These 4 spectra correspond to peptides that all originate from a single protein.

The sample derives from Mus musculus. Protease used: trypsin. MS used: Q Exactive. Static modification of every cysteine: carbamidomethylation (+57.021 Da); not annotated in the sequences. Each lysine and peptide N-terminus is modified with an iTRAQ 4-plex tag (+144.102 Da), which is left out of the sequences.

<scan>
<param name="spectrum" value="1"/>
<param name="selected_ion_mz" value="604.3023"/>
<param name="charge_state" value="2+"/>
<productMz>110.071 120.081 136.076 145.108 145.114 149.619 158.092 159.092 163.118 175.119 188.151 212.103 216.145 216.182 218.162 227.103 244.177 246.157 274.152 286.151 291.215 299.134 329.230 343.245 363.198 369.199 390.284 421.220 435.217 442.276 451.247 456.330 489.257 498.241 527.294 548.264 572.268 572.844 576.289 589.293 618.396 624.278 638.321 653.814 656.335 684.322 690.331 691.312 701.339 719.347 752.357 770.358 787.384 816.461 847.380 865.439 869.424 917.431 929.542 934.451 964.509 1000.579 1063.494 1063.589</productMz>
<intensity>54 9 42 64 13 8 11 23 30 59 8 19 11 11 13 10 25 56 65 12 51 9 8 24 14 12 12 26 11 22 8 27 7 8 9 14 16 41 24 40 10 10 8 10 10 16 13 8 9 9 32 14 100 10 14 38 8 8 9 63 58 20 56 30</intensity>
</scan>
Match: EFPNSWQR
Estimated probability: 99%
Identified fragments:
787.384: y6
274.152: b1
145.108: whole tag
934.451: y7
175.119: y1
246.157: a1
421.220: b2
576.289: y4
159.092: imm(W)
770.358: y6-NH3
690.331: y5
286.151: y2-NH3
158.092: y1-NH3
719.347: b5
701.339: b5-H2O
299.134: internal-PNS
120.081: imm(F)
917.431: y7-NH3
489.257: y3

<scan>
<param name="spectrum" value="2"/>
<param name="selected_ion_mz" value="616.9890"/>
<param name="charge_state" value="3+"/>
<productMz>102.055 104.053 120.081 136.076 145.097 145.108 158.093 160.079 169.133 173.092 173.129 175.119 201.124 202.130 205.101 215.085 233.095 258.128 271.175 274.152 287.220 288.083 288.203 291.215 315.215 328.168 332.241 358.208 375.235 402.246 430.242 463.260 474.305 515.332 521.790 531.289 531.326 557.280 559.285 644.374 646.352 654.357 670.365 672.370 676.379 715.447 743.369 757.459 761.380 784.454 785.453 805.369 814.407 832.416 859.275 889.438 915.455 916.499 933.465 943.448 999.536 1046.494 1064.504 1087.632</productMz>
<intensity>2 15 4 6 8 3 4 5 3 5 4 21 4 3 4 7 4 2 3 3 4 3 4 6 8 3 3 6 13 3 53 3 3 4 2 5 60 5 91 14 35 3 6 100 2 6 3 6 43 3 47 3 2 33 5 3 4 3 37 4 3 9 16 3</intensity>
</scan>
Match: GIDELLMTADDGVSLR
Estimated probability: 99%
Identified fragments:
672.370: b5
559.285: b4
531.326: y5
430.242: b3
785.453: b6
761.380: y7
933.465: y9
646.352: y6
832.416: y8
175.119: y1
1064.504: y10
104.053: imm(M)
644.374: a5
375.235: y3
1046.494: y10-H2O
315.215: b2
145.097: internal-TA-CO
215.085: internal-MT-H2O
358.208: y3-NH3
757.459: a6
531.289: a4
173.092: internal-TA
287.220: a2
201.124: internal-SL
173.129: internal-SL-CO
158.093: y1-NH3
915.455: y9-H2O
288.203: y2
205.101: internal-MT-CO
233.095: internal-MT
916.499: b7
202.130: b1
271.175: y2-NH3
743.369: y7-H2O
474.305: y4
402.246: a3
145.108: whole tag
654.357: b5-H2O
999.536: b8-H2O
288.083: internal-DDG
814.407: y8-H2O
102.055: imm(E)

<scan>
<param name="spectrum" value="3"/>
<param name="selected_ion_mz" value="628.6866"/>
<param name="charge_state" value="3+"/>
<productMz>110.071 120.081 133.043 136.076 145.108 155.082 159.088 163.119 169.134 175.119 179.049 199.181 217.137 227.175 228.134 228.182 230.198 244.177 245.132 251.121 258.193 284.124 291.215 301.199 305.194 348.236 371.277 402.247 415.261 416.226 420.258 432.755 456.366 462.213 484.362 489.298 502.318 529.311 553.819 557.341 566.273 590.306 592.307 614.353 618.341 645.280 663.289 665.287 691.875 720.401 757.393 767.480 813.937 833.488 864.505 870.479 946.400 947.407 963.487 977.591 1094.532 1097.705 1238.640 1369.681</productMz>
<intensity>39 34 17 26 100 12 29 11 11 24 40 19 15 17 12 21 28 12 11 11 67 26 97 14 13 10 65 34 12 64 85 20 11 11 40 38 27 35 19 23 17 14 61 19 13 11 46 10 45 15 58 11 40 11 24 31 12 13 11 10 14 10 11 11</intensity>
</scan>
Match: IIMFEELKGDEK
Estimated probability: 99%
Identified fragments:
145.108: whole tag
291.215: y1
420.258: y2
258.193: b1
371.277: b2
592.307: y4
757.393: y10²⁺
691.875: y9²⁺
813.937: y11²⁺
489.298: y6²⁺
120.081: imm(F)
402.247: y2-H2O
230.198: a1
502.318: b3
864.505: y5
432.755: y5²⁺
553.819: y7²⁺
217.137: internal-IM-CO
618.341: y8²⁺
245.132: internal-IM
977.591: y6

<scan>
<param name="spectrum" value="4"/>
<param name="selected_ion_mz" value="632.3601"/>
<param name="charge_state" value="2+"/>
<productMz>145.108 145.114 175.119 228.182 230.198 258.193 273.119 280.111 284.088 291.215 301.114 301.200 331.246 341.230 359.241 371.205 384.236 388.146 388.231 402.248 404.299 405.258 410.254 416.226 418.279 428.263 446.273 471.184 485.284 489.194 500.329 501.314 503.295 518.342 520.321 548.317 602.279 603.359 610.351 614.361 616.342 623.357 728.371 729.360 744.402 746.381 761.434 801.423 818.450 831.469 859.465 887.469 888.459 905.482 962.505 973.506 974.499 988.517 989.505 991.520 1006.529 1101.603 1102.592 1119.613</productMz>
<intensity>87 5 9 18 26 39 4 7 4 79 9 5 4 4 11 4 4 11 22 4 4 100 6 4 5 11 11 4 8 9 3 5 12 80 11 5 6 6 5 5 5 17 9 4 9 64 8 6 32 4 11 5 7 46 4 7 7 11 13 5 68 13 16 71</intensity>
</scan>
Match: LTSGQDINK
Estimated probability: 99%
Identified fragments:
405.258: y2
145.108: whole tag
518.342: y3
291.215: y1
1006.529: y8
746.381: b6
905.482: y7
258.193: b1
818.450: y6
230.198: a1
388.231: y2-NH3
623.357: precursor-H2O²⁺
989.505: y8-NH3
503.295: b4
859.465: b7
388.146: internal-SGQD
359.241: b2
446.273: b3
428.263: b3-H2O
988.517: y8-H2O
728.371: b6-H2O
744.402: y5-NH3
301.114: internal-GQD
761.434: y5
485.284: b4-H2O
973.506: b8
888.459: y7-NH3
801.423: y6-NH3
418.279: a3
887.469: y7-H2O
616.342: y4-NH3
501.314: y3-NH3
273.119: internal-SGQ
341.230: b2-H2O
729.360: b6-NH3
331.246: a2
831.469: a7
500.329: y3-H2O

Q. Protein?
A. Beta-galactosidase (Gm1110, Q0Q237).

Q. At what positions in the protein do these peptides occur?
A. GIDELLMTADDGVSLR (225-240), LTSGQDINK (498-506), EFPNSWQR (540-547), IIMFEELKGDEK (616-627).

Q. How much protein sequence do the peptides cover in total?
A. Covered residues: 45/638 (7%).